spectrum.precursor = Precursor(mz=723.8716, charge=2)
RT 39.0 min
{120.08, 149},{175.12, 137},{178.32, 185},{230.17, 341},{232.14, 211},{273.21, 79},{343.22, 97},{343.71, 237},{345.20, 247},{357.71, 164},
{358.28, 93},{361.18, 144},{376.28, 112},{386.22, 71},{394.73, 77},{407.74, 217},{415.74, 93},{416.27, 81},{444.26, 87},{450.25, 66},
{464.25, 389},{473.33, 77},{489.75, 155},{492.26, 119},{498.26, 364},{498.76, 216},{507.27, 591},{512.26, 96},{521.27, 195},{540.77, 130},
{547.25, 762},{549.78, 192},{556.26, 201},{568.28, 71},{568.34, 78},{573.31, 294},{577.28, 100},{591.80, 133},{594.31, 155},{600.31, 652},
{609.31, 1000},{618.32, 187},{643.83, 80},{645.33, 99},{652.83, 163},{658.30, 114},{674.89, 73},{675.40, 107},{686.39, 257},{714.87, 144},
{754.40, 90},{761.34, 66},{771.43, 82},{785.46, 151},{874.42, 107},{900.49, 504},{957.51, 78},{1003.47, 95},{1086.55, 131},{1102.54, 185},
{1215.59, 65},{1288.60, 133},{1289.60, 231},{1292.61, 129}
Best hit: [TMT6plex]-N[Deamidated]VELVDGEEGR (secure)
Modifications: a TMT 6/10/11-plex tag on the N-terminus and deamidation on N1
Theoretical neutral mass: 1445.7201 Da
Cleavages seen: 10 of 10
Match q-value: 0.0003
From protein: Hexokinase-2 (Hk2, O08528)
Protein positions: 692-702
Protein's organism: Mus musculus
Fragment assignments: y1 at 175.12; y2 at 232.14; y3 at 361.18; y5 at 547.25; y7 at 761.34; y8 at 874.42; y9 at 1003.47; y10 at 1102.54; b1 at 345.20; b2 at 444.26; b3 at 573.31; b4 at 686.39; b5 at 785.46; b6 at 900.49; b7 at 957.51; b8 at 1086.55; b9 at 1215.59; a2 at 416.27; precursor-H2O++ at 714.87; tag ion at 230.17

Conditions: Taxon: Mus musculus. Recorded for this sample: strain: C57BL/6J; material: quadriceps muscle; extract: TiO2 phosphopeptide enrichment (acetyl-lysine flow-through); sex: male; mixed groups: young, aged, aged + Corylin, pooled reference. The proteins had been digested by trypsin. These spectra were measured on Orbitrap Fusion Lumos.